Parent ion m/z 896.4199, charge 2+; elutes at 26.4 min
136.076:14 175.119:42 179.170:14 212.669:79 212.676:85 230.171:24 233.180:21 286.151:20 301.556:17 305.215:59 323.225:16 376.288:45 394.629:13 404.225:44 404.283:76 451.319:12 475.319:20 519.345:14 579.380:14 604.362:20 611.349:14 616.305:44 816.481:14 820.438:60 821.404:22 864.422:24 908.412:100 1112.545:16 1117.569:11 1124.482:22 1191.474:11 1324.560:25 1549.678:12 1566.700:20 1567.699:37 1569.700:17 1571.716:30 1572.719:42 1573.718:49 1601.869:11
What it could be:
1. [+304.2071]-VAETDYEM[+15.9949]ETQR (high, 99%)
Modifications: a TMTpro tag on the N-terminus and oxidation on M8; Monoisotopic mass: 1790.8317 Da; Precursor error: -3.6 ppm; Intensity explained: 51%; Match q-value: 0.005; Species: Rattus norvegicus; Observed mass: 1790.825 Da
Peak annotations:
908.412,y7-64
404.283,b1
820.438,b5
305.215,whole tag
376.288,a1
616.305,y5-64
404.225,y3
175.119,y1
1324.560,y11-64
864.422,parent-64^2+
1124.482,y9-64
475.319,b2
286.151,y2-17
604.362,b3
1112.545,b7
136.076,immonium Y

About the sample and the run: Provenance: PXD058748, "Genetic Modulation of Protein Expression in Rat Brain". The analysed material came from Rattus norvegicus. Sample details: material: whole brain. Cleaved with trypsin. Setup: Orbitrap Fusion, HCD.